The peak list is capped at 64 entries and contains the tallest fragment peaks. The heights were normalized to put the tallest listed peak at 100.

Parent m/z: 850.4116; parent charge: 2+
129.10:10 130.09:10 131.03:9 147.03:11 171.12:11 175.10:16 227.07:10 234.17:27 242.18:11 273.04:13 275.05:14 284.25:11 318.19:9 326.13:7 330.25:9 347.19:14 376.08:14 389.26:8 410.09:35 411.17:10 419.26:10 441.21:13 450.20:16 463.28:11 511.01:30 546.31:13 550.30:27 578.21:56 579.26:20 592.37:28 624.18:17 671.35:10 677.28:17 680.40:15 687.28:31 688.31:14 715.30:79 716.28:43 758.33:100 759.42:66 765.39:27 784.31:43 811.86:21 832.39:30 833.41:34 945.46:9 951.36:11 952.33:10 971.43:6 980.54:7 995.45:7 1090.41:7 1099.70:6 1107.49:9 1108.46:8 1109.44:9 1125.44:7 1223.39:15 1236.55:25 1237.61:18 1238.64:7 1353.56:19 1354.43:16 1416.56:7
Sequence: AVLGHNEDDSSVEISK
Conf.: confident, 99%
Modifications: none
Calculated mass: 1698.8061 Da
Mass error: +1.5 ppm
Explained intensity: 21%
Bond coverage: 9 of 15
Organism: Homo sapiens
Measured neutral mass: 1698.809 Da
Ions assigned: 147.03 (y1) | 234.17 (y2) | 347.19 (y3) | 680.40 (y12++) | 1416.56 (y13) | 765.39 (y14++) | 171.12 (b2) | 284.25 (b3) | 592.37 (b6) | 951.36 (b9) | 1125.44 (b11) | 1353.56 (b13) | 129.10 (y1-H2O) | 330.25 (y3-NH3) | 1090.41 (y10-H2O) | 1107.49 (b11-H2O) | 450.20 (a5) | 1354.43 (b13 M+1)

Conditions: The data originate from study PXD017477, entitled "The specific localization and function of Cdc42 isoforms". The sample derives from Homo sapiens. Sample details: strain: HEK; material: cell lysate; extract: GFP-Trap immunoprecipitation, on-bead trypsin/LysC digest; time: 2 days after transfection. Peptides were generated by digestion with trypsin. Instrument: Orbitrap Fusion, HCD. Fragment masses are of low resolution, good to about 0.5 m/z.